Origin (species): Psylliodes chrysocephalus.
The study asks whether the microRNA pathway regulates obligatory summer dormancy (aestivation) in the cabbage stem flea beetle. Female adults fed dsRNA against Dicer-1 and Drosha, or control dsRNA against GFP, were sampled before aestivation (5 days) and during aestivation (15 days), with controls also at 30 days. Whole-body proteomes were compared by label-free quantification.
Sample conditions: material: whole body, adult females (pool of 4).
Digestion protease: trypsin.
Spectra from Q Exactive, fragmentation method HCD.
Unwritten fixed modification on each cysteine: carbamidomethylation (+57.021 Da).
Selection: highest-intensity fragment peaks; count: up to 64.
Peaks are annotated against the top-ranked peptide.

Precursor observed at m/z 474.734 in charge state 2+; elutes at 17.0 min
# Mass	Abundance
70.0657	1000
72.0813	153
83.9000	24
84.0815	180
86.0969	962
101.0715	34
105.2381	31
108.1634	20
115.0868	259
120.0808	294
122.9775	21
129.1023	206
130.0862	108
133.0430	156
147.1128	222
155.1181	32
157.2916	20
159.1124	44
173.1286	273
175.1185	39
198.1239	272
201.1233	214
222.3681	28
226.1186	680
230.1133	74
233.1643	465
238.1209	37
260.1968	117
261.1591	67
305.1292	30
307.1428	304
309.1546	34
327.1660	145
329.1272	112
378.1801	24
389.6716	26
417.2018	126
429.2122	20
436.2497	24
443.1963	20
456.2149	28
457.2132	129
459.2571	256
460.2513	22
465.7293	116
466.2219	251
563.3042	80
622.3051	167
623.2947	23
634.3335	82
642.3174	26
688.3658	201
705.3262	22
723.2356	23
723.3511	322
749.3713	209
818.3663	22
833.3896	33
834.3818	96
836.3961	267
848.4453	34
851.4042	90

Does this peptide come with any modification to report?
None.

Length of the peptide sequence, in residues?
It has 8 residues.

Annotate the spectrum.
147.1128 y1, 307.1428 y2, 378.1801 y3, 238.1209 y4²⁺, 622.3051 y5, 723.3511 y6, 851.4042 y7, 226.1186 b2, 327.1660 b3, 642.3174 b6, 129.1023 y1-H2O, 130.0862 y1-NH3, 833.3896 y7-H2O, 834.3818 y7-NH3, 417.2018 y7-H2O²⁺, 309.1546 b3-H2O, 457.2132 b4-NH3, 198.1239 a2, 465.7293 parent-H2O²⁺, 466.2219 parent-NH3²⁺, 230.1133 QT internal, 329.1272 PAC internal, 70.0657 Imm-P, 84.0815 Imm-K-NH3, 101.0715 Imm-Q, 120.0808 Imm-F, 133.0430 Imm-C(cam)

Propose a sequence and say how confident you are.
PQTFPACK [almost certain]

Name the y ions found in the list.
y1, y2, y3, y4, y5, y6 and y7.

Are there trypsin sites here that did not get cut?
Count: 0.

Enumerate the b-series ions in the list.
b2, b3 and b6.

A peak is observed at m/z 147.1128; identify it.
The peak at m/z 147.1128 comes from y1, that is, the last residue (K), charge 1+.